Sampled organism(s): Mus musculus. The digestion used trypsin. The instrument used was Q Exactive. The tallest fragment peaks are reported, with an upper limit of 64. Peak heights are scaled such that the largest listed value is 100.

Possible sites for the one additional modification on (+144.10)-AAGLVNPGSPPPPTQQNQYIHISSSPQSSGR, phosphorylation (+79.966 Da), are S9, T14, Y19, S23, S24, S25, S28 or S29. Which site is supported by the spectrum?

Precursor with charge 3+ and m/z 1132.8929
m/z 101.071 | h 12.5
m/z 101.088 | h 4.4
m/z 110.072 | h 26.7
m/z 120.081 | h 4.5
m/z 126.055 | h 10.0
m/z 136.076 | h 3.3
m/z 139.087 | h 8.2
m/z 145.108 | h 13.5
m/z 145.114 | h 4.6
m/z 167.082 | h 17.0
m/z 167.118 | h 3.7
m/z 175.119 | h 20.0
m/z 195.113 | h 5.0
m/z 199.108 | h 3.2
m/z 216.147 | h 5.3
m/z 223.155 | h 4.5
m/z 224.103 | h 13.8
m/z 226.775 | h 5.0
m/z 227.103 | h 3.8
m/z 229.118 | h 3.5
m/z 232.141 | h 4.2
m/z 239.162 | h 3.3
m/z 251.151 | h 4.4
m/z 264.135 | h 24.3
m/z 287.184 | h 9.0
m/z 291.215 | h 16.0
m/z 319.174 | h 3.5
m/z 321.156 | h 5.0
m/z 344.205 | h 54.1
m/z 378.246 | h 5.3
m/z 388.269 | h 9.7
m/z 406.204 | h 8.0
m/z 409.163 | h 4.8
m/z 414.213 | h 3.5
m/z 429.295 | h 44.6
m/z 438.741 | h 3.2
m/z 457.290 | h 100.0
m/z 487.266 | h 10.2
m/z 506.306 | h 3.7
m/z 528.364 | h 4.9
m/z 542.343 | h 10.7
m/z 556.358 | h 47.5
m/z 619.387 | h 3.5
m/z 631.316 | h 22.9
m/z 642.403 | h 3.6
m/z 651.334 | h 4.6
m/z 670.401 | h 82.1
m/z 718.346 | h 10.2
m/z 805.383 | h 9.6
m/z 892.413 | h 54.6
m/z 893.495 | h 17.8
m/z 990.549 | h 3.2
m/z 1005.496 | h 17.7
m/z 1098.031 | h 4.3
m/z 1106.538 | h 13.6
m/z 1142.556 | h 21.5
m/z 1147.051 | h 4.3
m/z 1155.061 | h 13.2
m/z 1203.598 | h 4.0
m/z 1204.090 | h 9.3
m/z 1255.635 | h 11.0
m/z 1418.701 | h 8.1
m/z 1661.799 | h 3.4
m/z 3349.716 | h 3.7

It sits on S9: (+144.10)-AAGLVNPGS(+79.97)PPPPTQQNQYIHISSSPQSSGR. S9, not T14, is consistent with y20++ at 1106.538, y21++ at 1155.061 and y22++ at 1203.598. When tested against y20++ at 1106.538, y21++ at 1155.061 and y13 at 1418.701, the placement at S9 holds and the placement at Y19 does not. Placement on S9 fits y9 at 892.413, y10 at 1005.496 and y11 at 1142.556; placement on S23 does not.

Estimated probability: 0.99
Fragment matches: b4 = 457.29; b6 = 670.40; y9 = 892.41; b3 = 344.21; b5 = 556.36; a4 = 429.30; imm. H = 110.07; y6 = 631.32; y11 = 1142.56; y1 = 175.12; b9-H3PO4 = 893.50; y10 = 1005.50; y20++ = 1106.54; tag ion = 145.11; y21++ = 1155.06; imm. Q = 101.07; y12 = 1255.64; y7 = 718.35; y8 = 805.38; y22++ M+1 = 1204.09; b2 = 287.18; y13 = 1418.70; y4 = 406.20; b1 = 216.15; internal-PP = 195.11; a5 = 528.36; internal-IH-CO = 223.16; internal-IH = 251.15; y20-NH3++ = 1098.03; y2 = 232.14; y22++ = 1203.60; internal-PP-CO = 167.12; a6 = 642.40; internal-YIH = 414.21; y3 = 319.17; imm. Y = 136.08; b10-H3PO4 = 990.55; internal-PT = 199.11